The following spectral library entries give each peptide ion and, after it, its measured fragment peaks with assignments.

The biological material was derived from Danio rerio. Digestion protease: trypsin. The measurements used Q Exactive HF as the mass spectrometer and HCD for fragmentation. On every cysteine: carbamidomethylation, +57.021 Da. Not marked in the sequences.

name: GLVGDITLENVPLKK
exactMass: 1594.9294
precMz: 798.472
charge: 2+
data:
  120.082: 3
  129.103: 23  # y1-H2O
  130.087: 5  # y1-NH3
  136.076: 3
  143.118: 29  # a2
  147.113: 12  # y1
  171.113: 46  # b2
  201.124: 4
  211.145: 6  # int. PL
  215.140: 4  # int. IT
  225.161: 11
  228.135: 3
  270.181: 19  # b3
  272.125: 30  # int. VGD
  275.208: 15  # y2
  286.140: 5  # int. GDI
  325.151: 5  # int. ENV-H2O
  327.204: 6  # b4
  339.240: 23  # int. PLK
  343.161: 5  # int. ENV
  357.213: 6
  369.177: 4
  385.205: 5
  387.187: 5  # int. GDIT
  388.294: 3  # y3
  396.225: 3
  414.234: 5  # a5
  424.217: 7  # b5-H2O
  428.252: 4
  442.230: 18  # b5
  456.246: 8  # int. LENV
  467.334: 4  # y4-H2O
  468.248: 3
  485.346: 100  # y4
  510.295: 5
  521.321: 5  # y9 2+
  527.320: 11  # a6
  537.307: 4  # b6-H2O
  555.314: 8  # b6
  557.295: 7
  577.862: 5  # y10 2+
  584.416: 8  # y5
  635.374: 5  # y11 2+
  638.348: 5  # b7-H2O
  656.362: 8  # b7
  663.889: 15  # y12 2+
  698.456: 17  # y6
  713.421: 21  # y13 2+
  809.488: 4  # y7-H2O
  810.482: 3
  825.403: 4
  827.501: 34  # y7
  842.427: 6
  940.586: 32  # y8
  1023.616: 3  # y9-H2O
  1024.600: 4  # y9-NH3
  1041.634: 81  # y9
  1111.598: 6  # b11
  1154.718: 24  # y10
  1269.746: 15  # y11
  1309.742: 3  # y12-NH3
  1326.767: 60  # y12
  1355.668: 4
  1425.836: 8  # y13
How sure: very strong, 99%

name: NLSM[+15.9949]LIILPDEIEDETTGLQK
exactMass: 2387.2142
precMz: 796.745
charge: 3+
data:
  110.072: 28
  120.082: 100
  129.103: 37  # y1-H2O
  130.086: 15  # y1-NH3
  136.076: 31
  143.119: 15
  147.113: 28  # y1
  159.092: 19
  169.098: 15
  175.119: 30
  185.166: 13
  187.144: 14
  200.140: 13  # a2
  201.125: 24
  213.087: 26
  215.139: 15
  217.134: 14
  219.079: 16
  219.150: 61
  247.145: 39
  258.145: 15  # y2-NH3
  263.102: 17
  284.142: 14
  301.442: 33
  318.182: 17
  320.125: 28
  342.131: 26  # int. PDE
  405.217: 14
  445.278: 13  # y4
  578.812: 19
  582.378: 14
  606.302: 19
  647.369: 13  # y6
  683.987: 19
  688.372: 19  # b6
  713.364: 35
  719.389: 31
  737.849: 14  # y13 2+
  760.431: 13
  769.512: 17
  776.409: 27  # y7
  801.453: 19  # b7
  891.442: 21  # y8
  905.470: 15
  927.479: 21
  928.454: 12
  948.573: 13
  962.997: 32
  973.475: 12
  1020.497: 48  # y9
  1036.516: 34
  1040.042: 21
  1048.618: 30
  1059.565: 15
  1072.032: 33  # y19-H2O 2+
  1072.538: 51  # y19-NH3 2+
  1073.018: 13
  1133.576: 18  # y10
  1156.609: 23
  1175.577: 35
  1269.677: 13
  1288.663: 27
  1426.717: 14
  1474.696: 17  # y13
How sure: very strong, 99%

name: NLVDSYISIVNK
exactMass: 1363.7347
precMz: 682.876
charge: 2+
data:
  110.072: 13
  120.081: 20
  129.067: 4
  129.103: 30  # y1-H2O
  130.087: 12  # y1-NH3
  136.076: 13  # immonium Y
  141.103: 4
  147.113: 15  # y1
  155.118: 11
  157.134: 8
  159.092: 4
  175.120: 6
  181.061: 4
  183.113: 18  # int. IS-H2O
  185.129: 5
  185.166: 5  # int. LV-CO
  187.108: 4  # int. VD-CO
  187.144: 10
  195.089: 5
  199.181: 5
  200.118: 3
  200.140: 100  # a2
  201.124: 7  # int. IS
  212.104: 5
  213.160: 4  # int. LV
  215.103: 4  # int. VD
  215.140: 10
  216.099: 3
  217.083: 7
  226.120: 7
  228.135: 54  # b2
  244.165: 4
  245.078: 6
  261.156: 17  # y2
  268.166: 6
  301.446: 4
  308.172: 4
  310.178: 5  # b3-NH3
  327.203: 23  # b3
  352.199: 3
  360.225: 17  # y3
  366.130: 4  # int. DSY
  473.308: 6  # y4
  479.213: 5  # int. DSYI
  548.237: 7
  560.345: 18  # y5
  566.250: 4
  575.796: 5
  629.295: 5
  647.307: 5
  661.317: 7
  666.672: 3
  673.423: 8  # y6
  760.384: 4
  836.489: 6  # y7
  923.526: 13  # y8
  925.490: 5
  1020.545: 4  # y9-H2O
  1038.548: 35  # y9
  1066.572: 5
  1137.617: 31  # y10
  1139.600: 6
  1260.701: 4
  1331.330: 4
How sure: very strong, 99%

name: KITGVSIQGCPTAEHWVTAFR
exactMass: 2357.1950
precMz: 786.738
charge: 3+
data:
  110.072: 41  # immonium H
  120.082: 32  # immonium F
  129.103: 100
  130.087: 14
  136.076: 25
  147.113: 27
  175.120: 28  # y1
  199.181: 20
  204.135: 39
  215.139: 16
  276.168: 14
  303.204: 18
  315.130: 34
  414.200: 15
  487.325: 14
  494.244: 13
  499.324: 13  # b5
  518.295: 17
  593.338: 13  # y5
  631.387: 25
  636.293: 22
  645.301: 30
  657.834: 17  # y11 2+
  671.430: 23
  688.350: 14
  714.413: 19
  715.427: 14
  753.336: 18
  778.415: 47
  813.494: 23
  821.882: 18  # y14-NH3 2+
  829.484: 30
  830.393: 14  # y14 2+
  866.416: 23
  873.426: 14
  877.480: 33
  878.467: 14
  884.517: 13  # b9
  886.521: 32
  887.503: 29
  916.481: 20  # y7
  930.452: 33  # y16 2+
  948.514: 18
  958.524: 75
  974.507: 22  # b18-H2O 2+
  977.499: 24
  978.489: 16
  981.444: 75
  987.472: 18
  1031.532: 43
  1045.528: 18  # y8
  1052.520: 13
  1059.015: 22  # y19 2+
  1071.613: 29
  1074.516: 14
  1106.575: 14
  1116.560: 15  # y9
  1165.549: 13
  1166.562: 18
  1188.540: 19
  1193.598: 14
  1271.579: 23
  1289.601: 24
  1314.664: 39  # y11
How sure: very strong, 99%